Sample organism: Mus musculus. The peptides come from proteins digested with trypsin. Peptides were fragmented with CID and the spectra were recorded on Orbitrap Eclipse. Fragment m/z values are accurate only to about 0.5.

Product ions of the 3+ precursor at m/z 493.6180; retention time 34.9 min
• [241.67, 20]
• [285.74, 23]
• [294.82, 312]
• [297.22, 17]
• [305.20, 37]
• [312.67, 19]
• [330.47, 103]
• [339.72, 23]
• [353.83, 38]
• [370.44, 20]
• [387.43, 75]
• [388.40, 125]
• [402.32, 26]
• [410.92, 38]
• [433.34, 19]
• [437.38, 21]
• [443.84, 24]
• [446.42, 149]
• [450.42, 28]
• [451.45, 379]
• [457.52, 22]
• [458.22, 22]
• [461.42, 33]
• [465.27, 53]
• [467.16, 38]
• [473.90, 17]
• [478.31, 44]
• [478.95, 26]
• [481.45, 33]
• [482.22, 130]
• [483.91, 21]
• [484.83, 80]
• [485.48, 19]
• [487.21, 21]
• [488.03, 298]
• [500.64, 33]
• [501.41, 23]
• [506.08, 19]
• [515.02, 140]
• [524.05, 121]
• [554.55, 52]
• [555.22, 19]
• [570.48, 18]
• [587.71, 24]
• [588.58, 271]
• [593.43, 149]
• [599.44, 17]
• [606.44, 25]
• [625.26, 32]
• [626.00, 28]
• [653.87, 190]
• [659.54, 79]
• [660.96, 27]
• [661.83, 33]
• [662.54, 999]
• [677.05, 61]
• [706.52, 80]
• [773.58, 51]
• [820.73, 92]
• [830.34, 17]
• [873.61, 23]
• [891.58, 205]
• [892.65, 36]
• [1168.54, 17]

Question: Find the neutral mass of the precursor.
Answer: 1477.832 Da, where the mass equals 3 times (m/z − 1.00728).

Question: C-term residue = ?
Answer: Residue: lysine (K).

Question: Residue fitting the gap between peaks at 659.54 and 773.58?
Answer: It works out to 114.04, which fits asparagine (N) (residue mass 114.04).

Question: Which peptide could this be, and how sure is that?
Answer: [TMTpro]-C[Carbamidomethyl]QLNAHK[TMTpro] (almost certain, 99%)

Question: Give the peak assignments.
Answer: [(451.45, "y1"), (588.58, "y2"), (294.82, "y2^2+"), (659.54, "y3"), (330.47, "y3^2+"), (773.58, "y4"), (387.43, "y4^2+"), (443.84, "y5^2+"), (465.27, "b1"), (593.43, "b2"), (706.52, "b3"), (820.73, "b4"), (410.92, "b4^2+"), (891.58, "b5"), (446.42, "b5^2+"), (515.02, "b6^2+"), (873.61, "b5-H2O"), (488.03, "precursor-H2O^3+"), (892.65, "b5 13C")]

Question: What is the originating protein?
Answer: Transcription intermediary factor 1-beta (Trim28, Q62318), residues 233 to 239.

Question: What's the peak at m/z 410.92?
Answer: The peak at m/z 410.92 is b4^2+: the first 4 residues (CQLN), charge 2+.

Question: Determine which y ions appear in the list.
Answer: y1, y2, y3, y4 and y5.

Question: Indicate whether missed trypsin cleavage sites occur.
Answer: No missed cleavages.